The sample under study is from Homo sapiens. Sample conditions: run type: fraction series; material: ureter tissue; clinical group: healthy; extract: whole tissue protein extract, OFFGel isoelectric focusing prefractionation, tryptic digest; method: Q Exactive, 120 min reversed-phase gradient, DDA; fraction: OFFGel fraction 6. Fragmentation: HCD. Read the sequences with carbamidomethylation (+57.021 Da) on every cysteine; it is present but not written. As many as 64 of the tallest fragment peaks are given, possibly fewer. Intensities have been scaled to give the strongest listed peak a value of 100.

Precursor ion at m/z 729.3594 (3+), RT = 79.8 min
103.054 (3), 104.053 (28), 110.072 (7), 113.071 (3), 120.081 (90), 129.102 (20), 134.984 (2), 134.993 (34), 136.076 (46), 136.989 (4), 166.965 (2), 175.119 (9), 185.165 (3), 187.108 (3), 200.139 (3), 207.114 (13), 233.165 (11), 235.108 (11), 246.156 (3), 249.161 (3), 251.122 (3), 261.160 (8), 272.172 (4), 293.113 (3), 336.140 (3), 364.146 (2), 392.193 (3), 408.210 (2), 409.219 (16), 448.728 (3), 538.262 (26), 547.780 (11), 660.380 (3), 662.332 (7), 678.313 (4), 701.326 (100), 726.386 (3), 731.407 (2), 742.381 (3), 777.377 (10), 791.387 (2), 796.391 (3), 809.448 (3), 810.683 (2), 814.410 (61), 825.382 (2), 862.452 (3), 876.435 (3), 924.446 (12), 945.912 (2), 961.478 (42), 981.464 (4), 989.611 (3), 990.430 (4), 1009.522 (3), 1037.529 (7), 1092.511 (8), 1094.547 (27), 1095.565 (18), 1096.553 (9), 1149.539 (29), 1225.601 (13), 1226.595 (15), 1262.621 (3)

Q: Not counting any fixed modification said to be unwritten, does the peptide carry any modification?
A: The answer is no.

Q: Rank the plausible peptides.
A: YAEAKDVFLGMFLYEYAR (99%)

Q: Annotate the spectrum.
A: 175.119 [y1 +R], 246.156 [y2 +A], 409.219 [y3 +Y], 538.262 [y4 +E], 701.326 [y5 +Y], 814.410 [y6 +L], 961.478 [y7 +F], 1092.511 [y8 +M], 1149.539 [y9 +G], 1262.621 [y10 +L], 235.108 [b2 +YA], 364.146 [b3 +E], 678.313 [b6 +AKD], 777.377 [b7 +V], 924.446 [b8 +F], 1037.529 [b9 +L], 1094.547 [b10 +G], 547.780 [b10++], 1225.601 [b11 +M], 392.193 [y3-NH3], 796.391 [y6-H2O], 207.114 [a2], 200.139 [int AK], 233.165 [int FL-CO], 261.160 [int FL], 293.113 [int YE], 336.140 [int GMF], 104.053 [immonium M], 120.081 [immonium F], 136.076 [immonium Y], 1226.595 [b11 M+1]

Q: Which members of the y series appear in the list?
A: y1, y2, y3, y4, y5, y6, y7, y8, y9 and y10.